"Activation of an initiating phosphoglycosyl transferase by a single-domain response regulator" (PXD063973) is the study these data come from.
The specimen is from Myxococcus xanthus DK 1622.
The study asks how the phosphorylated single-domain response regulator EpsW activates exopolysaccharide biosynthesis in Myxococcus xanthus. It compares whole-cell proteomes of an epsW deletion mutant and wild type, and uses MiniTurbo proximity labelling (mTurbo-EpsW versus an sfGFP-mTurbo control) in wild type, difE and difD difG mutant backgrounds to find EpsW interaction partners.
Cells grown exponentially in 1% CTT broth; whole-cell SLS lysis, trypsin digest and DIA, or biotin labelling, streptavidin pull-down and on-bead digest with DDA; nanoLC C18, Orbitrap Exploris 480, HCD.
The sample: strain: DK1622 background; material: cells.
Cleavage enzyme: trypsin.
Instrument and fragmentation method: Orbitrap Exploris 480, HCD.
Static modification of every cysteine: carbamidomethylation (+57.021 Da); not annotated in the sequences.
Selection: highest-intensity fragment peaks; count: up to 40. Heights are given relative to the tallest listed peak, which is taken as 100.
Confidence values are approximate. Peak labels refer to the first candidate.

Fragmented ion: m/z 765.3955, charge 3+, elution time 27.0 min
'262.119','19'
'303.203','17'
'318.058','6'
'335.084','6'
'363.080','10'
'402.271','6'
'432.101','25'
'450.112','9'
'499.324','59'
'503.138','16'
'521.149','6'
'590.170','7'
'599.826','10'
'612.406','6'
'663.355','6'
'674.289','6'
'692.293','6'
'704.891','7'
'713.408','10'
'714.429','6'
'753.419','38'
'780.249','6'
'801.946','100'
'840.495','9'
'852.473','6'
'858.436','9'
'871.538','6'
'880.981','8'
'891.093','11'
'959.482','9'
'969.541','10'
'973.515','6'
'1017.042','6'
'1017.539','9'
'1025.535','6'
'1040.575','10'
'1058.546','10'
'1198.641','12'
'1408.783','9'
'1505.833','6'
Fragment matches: 262.12 = b2, 402.27 = y4, 599.83 = y11²⁺, 674.29 = b7-H2O, 692.29 = b7, 704.89 = y13²⁺, 753.42 = y14²⁺, 801.95 = y15²⁺, 852.47 = y16²⁺, 871.54 = y8, 880.98 = y17²⁺, 969.54 = y9-NH3, 973.52 = y19²⁺, 1017.04 = y20²⁺, 1017.54 = y20²⁺ isotope, 1198.64 = y11, 1408.78 = y13, 1505.83 = y14
Best candidate: NFSGQGTPPPIPDDVRVDLAAK (confidence 90%)
Taxon: Myxococcus xanthus
Neutral mass: 2293.165 Da
Order taken from the database: N1-F2, G4-Q5, P10-I11, P12-D14, V15-D18, L19-K22